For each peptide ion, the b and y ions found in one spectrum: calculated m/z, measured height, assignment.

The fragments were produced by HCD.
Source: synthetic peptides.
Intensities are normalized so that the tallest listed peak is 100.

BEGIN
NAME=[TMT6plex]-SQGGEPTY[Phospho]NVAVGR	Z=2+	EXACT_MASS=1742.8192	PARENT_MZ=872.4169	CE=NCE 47
MZ	abundance	Annotation
175.12	55	y1+
232.14	42	y2+
317.20	48	b1+
331.21	19	y3+
402.25	32	y4+
445.26	27	b2+
501.31	14	y5+
502.28	21	b3+
559.30	33	b4+
615.36	7	y6+
688.35	100	b5+
785.40	6	b6+
886.45	16	b7+
1056.49	11	y9+
1129.48	1	b8+
1243.52	5	b9+
1299.57	2	y12+
END

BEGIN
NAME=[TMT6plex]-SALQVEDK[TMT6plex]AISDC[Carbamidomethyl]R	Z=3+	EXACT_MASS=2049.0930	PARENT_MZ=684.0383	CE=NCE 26
MZ	abundance	Annotation
175.12	1	y1+
335.15	47	y2+
501.32	1	b3+
537.21	1	y4+
539.80	14	y7++
597.31	3	y8++
629.38	2	b4+
661.83	1	y9++
665.39	4	b8++
700.91	5	b9++
711.37	1	y10++
728.45	1	b5+
757.45	6	b10++
775.40	1	y11++
800.97	2	b11++
831.94	2	y12++
857.49	2	b6+
858.48	100	b12++
867.46	1	y13++
938.50	3	b13++
972.52	7	b7+
END

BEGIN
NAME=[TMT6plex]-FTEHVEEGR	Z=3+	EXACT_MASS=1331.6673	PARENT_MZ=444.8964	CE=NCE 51
MZ	abundance	Annotation
175.12	43	y1+
232.14	51	y2+
361.18	17	y3+
372.70	2	b4++
377.24	100	b1+
478.29	51	b2+
490.23	17	y4+
589.29	15	y5+
607.33	27	b3+
726.35	1	y6+
END

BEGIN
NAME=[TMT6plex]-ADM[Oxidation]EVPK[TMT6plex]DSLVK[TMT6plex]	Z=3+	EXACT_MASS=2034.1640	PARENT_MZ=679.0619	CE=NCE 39
MZ	abundance	Annotation
301.21	40	b1+
376.28	89	y1+
416.23	100	b2+
475.34	26	y2+
563.27	3	b3+
574.38	1	y6++
588.43	9	y3+
622.90	71	y7++
672.44	15	y8++
675.46	42	y4+
680.86	6	b8++
724.38	1	b9++
736.96	6	y9++
780.92	1	b10++
790.49	9	y5+
791.38	3	b5+
810.48	1	y10++
1244.80	5	y7+
END

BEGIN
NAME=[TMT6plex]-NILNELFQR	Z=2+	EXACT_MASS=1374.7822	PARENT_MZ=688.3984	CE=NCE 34
MZ	abundance	Annotation
175.12	100	y1+
303.18	14	y2+
344.21	76	b1+
450.25	12	y3+
457.30	62	b2+
563.33	64	y4+
570.38	46	b3+
684.42	37	b4+
692.37	15	y5+
806.42	29	y6+
813.47	94	b5+
919.50	48	y7+
926.55	62	b6+
1032.58	27	y8+
1073.62	33	b7+
1201.68	23	b8+
END

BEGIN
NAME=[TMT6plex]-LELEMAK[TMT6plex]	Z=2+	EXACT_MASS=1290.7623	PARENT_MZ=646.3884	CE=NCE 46
MZ	abundance	Annotation
343.25	80	b1+
376.28	67	y1+
447.31	36	y2+
472.30	100	b2+
578.35	26	y3+
585.38	29	b3+
707.40	12	y4+
714.42	63	b4+
820.48	9	y5+
845.46	16	b5+
END

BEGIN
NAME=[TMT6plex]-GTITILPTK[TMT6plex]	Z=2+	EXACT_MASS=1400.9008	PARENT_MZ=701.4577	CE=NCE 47
MZ	abundance	Annotation
287.19	30	b1+
376.28	43	y1+
388.24	75	b2+
477.32	15	y2+
501.32	50	b3+
574.38	84	y3+
602.37	100	b4+
687.46	29	y4+
715.46	24	b5+
800.54	4	y5+
828.54	6	b6+
901.59	2	y6+
END

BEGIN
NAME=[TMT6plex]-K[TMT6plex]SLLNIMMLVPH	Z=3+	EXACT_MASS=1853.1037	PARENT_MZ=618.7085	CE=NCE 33
MZ	abundance	Annotation
156.08	24	y1+
253.13	63	y2+
352.20	2	y3+
394.28	2	b3++
450.82	3	b4++
507.84	13	b5++
564.38	31	b6++
629.90	74	b7++
695.42	100	b8++
751.96	53	b9++
801.50	9	b10++
1014.67	1	b5+
1127.76	1	b6+
1389.84	1	b8+
END

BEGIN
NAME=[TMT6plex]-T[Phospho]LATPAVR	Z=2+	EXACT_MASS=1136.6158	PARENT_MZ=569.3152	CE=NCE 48
MZ	abundance	Annotation
175.12	100	y1+
274.19	7	y2+
345.22	4	y3+
411.18	7	b1+
442.28	37	y4+
524.27	3	b2+
543.32	8	y5+
595.31	3	b3+
614.36	18	y6+
727.45	11	y7+
END

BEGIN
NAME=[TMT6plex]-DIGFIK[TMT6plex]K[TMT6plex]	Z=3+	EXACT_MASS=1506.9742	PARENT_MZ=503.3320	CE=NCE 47
MZ	abundance	Annotation
345.20	100	b1+
367.27	2	y2++
376.28	42	y1+
423.81	3	y3++
458.28	17	b2+
497.35	3	y4++
515.30	34	b3+
525.86	9	y5++
566.86	1	b6++
582.40	7	y6++
662.37	32	b4+
733.53	4	y2+
775.46	9	b5+
846.62	2	y3+
1050.71	2	y5+
END

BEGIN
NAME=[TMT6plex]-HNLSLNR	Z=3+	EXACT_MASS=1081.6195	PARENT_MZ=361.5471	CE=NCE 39
MZ	abundance	Annotation
175.12	45	y1+
184.12	31	b1++
241.14	27	b2++
289.16	19	y2+
367.23	100	b1+
402.25	26	y3+
481.27	31	b2+
489.28	46	y4+
602.36	4	y5+
END

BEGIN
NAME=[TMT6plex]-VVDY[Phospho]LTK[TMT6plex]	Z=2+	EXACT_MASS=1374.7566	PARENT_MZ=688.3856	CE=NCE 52
MZ	abundance	Annotation
329.24	100	b1+
376.28	34	y1+
428.31	22	b2+
477.32	18	y2+
543.33	75	b3+
590.41	4	y3+
786.36	5	b4+
833.44	2	y4+
END